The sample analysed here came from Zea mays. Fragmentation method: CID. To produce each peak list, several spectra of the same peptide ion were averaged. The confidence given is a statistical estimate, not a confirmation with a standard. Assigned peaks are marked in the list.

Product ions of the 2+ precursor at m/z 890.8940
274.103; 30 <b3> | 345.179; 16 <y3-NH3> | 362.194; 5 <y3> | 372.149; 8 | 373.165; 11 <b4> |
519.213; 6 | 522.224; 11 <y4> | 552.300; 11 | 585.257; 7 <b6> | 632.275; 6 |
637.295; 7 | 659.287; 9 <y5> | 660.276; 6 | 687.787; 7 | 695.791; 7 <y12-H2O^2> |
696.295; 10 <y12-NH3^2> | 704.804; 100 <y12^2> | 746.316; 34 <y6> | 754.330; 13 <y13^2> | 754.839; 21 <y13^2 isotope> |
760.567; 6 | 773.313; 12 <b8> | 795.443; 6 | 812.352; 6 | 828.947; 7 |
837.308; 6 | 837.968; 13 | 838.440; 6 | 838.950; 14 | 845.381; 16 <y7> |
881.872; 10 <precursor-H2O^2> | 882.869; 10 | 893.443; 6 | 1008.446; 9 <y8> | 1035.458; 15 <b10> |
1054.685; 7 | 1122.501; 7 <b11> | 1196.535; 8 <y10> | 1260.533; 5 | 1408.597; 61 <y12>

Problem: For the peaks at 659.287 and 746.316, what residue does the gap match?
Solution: The residue matching the gap of 87.029 is serine (S), residue mass 87.032.

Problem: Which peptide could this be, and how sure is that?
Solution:
* SADVPDSTYVSHC(cam)SQK (99%)

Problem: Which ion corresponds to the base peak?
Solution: m/z 704.804, ion y12^2, the last 12 residues (PDSTYVSHCSQK), charge 2+.

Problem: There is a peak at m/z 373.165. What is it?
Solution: The signal at m/z 373.165 is annotated b4: the first 4 residues (SADV), charge 1+.